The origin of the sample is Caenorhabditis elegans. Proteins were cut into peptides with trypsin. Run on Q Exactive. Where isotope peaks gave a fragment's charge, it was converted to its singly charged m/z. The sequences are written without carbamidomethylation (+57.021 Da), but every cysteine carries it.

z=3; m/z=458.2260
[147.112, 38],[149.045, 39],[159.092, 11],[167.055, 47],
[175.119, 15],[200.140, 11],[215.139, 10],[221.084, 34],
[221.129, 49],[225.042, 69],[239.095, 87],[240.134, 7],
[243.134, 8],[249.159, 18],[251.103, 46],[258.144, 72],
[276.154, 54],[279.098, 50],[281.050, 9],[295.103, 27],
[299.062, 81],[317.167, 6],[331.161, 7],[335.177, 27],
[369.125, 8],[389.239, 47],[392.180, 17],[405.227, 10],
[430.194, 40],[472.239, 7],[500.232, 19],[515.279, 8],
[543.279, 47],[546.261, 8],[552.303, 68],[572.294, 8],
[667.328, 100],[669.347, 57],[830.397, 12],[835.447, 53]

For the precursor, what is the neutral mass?
That works out to 1371.656 Da: (m/z − 1.00728) × 3.

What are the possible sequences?
AKDDLYDYLEK [99%]

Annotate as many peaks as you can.
y1: 147.112
y2: 276.154
y3: 389.239
y4: 552.303
y5: 667.328
y6: 830.397
y7(2+): 472.239
b2: 200.140
b4: 430.194
b5: 543.279
y2-H2O: 258.144
a5: 515.279
internal DLY: 392.180

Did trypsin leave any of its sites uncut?
It contains 1, located after K2.